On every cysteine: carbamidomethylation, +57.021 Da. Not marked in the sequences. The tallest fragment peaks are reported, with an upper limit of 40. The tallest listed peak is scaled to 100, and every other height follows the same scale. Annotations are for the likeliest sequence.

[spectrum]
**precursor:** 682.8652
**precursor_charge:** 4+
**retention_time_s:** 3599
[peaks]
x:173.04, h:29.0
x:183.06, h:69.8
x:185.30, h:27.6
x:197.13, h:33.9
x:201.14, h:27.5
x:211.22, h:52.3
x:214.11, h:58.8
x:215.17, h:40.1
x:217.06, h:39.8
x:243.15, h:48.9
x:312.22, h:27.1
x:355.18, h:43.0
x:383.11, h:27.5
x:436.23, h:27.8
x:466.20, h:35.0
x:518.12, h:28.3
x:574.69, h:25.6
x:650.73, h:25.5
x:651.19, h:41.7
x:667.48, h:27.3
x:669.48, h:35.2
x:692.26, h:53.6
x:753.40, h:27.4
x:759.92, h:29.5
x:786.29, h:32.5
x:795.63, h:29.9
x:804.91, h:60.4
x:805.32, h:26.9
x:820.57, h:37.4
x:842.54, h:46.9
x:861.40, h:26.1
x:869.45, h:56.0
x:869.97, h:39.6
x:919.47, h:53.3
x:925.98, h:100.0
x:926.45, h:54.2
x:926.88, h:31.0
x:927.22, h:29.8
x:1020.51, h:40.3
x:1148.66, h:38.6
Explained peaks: 692.26 -> y6, 820.57 -> y7 +K, 919.47 -> y8 +V, 1020.51 -> y9 +T, 1148.66 -> y10 +K, 667.48 -> y12²⁺ +NA, 804.91 -> y15²⁺ +AFG, 869.45 -> y16²⁺ +E, 925.98 -> y17²⁺ +L, 355.18 -> b3 +QLL, 214.11 -> a2
Likeliest peptide: QLLQANPILEAFGNAKTVKNDNSSR
P(correct): 90%
Runners-up: none
PTMs: none; Elemental formula: C117H194N36O39; Calculated monoisotopic mass: 2727.4304 Da; Precursor error: +0.5 ppm; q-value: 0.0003

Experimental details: The sample material stems from Homo sapiens. The sample: strain: U2OS; material: cell lysate immunoprecipitate; treatment: neocarzinostatin; time: 2 h; antibody: control IgG; extract: immunoprecipitation, on-bead digestion. The digest was prepared with trypsin. Setup: Orbitrap Fusion Lumos, HCD. Fragment m/z values are accurate only to about 0.5.